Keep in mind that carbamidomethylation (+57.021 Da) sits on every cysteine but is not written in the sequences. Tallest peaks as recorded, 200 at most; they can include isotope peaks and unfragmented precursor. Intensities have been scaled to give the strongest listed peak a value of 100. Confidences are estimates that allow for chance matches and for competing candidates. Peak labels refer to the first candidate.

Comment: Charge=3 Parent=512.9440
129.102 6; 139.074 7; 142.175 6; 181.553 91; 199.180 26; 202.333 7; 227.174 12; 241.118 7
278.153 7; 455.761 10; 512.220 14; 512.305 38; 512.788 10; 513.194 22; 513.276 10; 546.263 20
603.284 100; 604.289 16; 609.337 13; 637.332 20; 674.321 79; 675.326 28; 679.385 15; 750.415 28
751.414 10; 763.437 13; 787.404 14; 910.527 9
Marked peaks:
199.180,a2
227.174,b2
546.263,y4
603.284,y5
604.289,y5 isotope
674.321,y6
675.326,y6 isotope
679.385,b6
750.415,b7
751.414,b7 isotope
787.404,y7
Proposed peptide: LLAYAFALAGNQER
Chance of being right: 0.90
Modifications: none
Source protein: Alpha-2-macroglobulin (A2M, Q7SIH1)
Species: Bos taurus
Neutral mass: 1535.810 Da

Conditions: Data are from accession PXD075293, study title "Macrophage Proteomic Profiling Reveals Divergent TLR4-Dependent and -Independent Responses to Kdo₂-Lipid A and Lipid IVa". Origin (species): Mus musculus. Immortalized mouse bone-marrow-derived macrophages were stimulated with hexa-acylated Kdo2-lipid A or tetra-acylated lipid IVa extracellularly, by transfection, or by Pam3CSK4 priming followed by transfection (non-canonical inflammasome stimulation), and profiled by label-free proteomics. These runs are a pilot comparing acyloxyacyl hydrolase (AOAH) knockout and wild-type macrophages under double stimulation with Kdo2-lipid A. Digestion enzyme: trypsin. Run on LTQ Orbitrap Elite, fragmented with HCD.